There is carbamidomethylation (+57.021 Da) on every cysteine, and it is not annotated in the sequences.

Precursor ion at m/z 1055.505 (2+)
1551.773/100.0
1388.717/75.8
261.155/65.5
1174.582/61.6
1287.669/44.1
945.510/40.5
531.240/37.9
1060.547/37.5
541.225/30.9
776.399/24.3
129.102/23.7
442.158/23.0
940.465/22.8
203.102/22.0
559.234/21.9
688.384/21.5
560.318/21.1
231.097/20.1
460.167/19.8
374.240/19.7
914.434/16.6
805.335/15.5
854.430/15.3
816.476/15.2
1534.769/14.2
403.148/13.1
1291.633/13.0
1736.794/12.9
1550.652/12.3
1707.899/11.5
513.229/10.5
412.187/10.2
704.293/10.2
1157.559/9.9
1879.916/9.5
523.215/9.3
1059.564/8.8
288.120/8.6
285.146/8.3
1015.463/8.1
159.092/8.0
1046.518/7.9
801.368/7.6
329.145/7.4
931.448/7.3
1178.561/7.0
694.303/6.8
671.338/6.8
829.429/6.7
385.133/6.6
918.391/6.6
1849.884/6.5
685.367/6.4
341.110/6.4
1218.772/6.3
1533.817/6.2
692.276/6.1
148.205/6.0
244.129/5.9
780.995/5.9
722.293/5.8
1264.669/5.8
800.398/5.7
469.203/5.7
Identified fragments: 261.155 (y_2 +NK), 374.240 (y_3 +I), 560.318 (y_4 +W), 688.384 (y_5 +Q), 816.476 (y_6 +K), 945.510 (y_7 +E), 1060.547 (y_8 +N[Deamidated]), 1174.582 (y_9 +N), 1287.669 (y_10 +L), 1388.717 (y_11 +T), 1551.773 (y_12 +Y), 776.399 (y_12++), 1707.899 (y_14 +GV), 854.430 (y_14++), 1879.916 (y_16 +GD), 940.465 (y_16++), 231.097 (b_2 +TE), 288.120 (b_3 +G), 403.148 (b_4 +D), 460.167 (b_5 +G), 559.234 (b_6 +V), 722.293 (b_7 +Y), 1736.794 (b_15), 1849.884 (b_16 +I), 129.102 (y_1-H2O), 244.129 (y_2-NH3), 671.338 (y_5-NH3), 1157.559 (y_9-NH3), 1534.769 (y_12-NH3), 931.448 (y_16-H2O++), 385.133 (b_4-H2O), 442.158 (b_5-H2O), 541.225 (b_6-H2O), 704.293 (b_7-H2O), 805.335 (b_8-H2O), 203.102 (a_2), 531.240 (a_6), 694.303 (a_7), 1046.518 (precursor-H2O++), 329.145 (internal-GDGV), 159.092 (W immonium)
Peptide call: TEGDGVYTLNN[Deamidated]EKQWINK [very likely, 95%]
Modified residues: deamidation on N11
Bonds covered: 15 of 17
Order not fixed by the main ion series: T1-E2, N17-K18

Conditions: The sample was prepared from Homo sapiens. Proteins were subjected to digestion with trypsin. The experiment used HCD for fragmentation.